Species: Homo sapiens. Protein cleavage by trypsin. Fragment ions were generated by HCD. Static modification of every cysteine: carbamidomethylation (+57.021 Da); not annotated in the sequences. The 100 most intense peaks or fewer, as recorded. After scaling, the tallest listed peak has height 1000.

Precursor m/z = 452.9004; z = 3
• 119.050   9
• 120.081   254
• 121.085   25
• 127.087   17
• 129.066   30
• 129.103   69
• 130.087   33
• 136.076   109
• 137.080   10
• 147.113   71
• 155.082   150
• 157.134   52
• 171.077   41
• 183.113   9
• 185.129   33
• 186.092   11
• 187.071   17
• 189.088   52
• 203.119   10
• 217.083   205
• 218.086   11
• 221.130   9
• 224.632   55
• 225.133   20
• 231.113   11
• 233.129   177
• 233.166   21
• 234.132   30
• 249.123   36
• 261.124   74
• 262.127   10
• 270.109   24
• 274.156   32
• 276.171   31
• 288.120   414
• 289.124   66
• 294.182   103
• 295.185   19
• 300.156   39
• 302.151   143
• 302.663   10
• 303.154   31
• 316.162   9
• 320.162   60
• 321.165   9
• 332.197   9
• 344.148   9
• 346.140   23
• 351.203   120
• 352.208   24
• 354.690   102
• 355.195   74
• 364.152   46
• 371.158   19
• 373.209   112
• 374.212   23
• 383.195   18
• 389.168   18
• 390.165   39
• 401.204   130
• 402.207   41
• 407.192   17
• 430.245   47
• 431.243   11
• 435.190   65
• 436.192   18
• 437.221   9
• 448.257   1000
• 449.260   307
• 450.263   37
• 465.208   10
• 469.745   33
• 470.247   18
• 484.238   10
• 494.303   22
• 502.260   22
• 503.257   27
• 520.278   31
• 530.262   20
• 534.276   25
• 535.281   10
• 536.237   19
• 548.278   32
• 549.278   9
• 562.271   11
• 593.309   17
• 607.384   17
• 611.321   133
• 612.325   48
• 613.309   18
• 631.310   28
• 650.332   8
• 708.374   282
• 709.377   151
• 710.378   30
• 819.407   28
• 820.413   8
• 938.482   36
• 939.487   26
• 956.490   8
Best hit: TDAIFTPYPGFK
Chance of being right: 99%
Calculated mass: 1355.6762 Da
Mass error: +2.4 ppm
Matched intensity: 87%
Cleavages seen: 10 of 11
Neutral mass: 1355.679 Da
Annotated peaks:
448.257 y4
288.120 b3
449.260 y4 M+1
708.374 y6
120.081 Imm-F
217.083 b2
233.129 internal PY-CO
709.377 y6 M+1
155.082 internal PG
302.151 internal PGF
611.321 y5
401.204 b4
351.203 y3
373.209 a4
136.076 Imm-Y
294.182 y2
354.690 y6++
261.124 internal PY
355.195 y6++ M+1
147.113 y1
129.103 y1-H2O
289.124 b3 M+1
224.632 y4++
189.088 a2
157.134 internal AI-CO
612.325 y5 M+1
430.245 y4-H2O
402.207 b4 M+1
300.156 internal DAI
450.263 y4 M+2
249.123 internal FT
938.482 y8-H2O
130.087 y1-NH3
469.745 y8-H2O++
185.129 internal AI
548.278 b5
520.278 a5
276.171 y2-H2O
303.154 internal PGF M+1
234.132 internal PY-CO M+1
710.378 y6 M+2
631.310 b6-H2O
939.487 y8-H2O M+1
121.085 Imm-F M+1
352.208 y3 M+1
270.109 b3-H2O
374.212 a4 M+1
225.133 y4++ M+1
530.262 b5-H2O
295.185 y2 M+1
470.247 y8-H2O++ M+1
383.195 b4-H2O
127.087 internal PG-CO
187.071 internal DA
562.271 internal PYPGF
231.113 internal FT-H2O
218.086 b2 M+1
137.080 Imm-Y M+1
262.127 internal PY M+1
332.197 internal AIF
549.278 b5 M+1
221.130 internal FT-CO
956.490 y8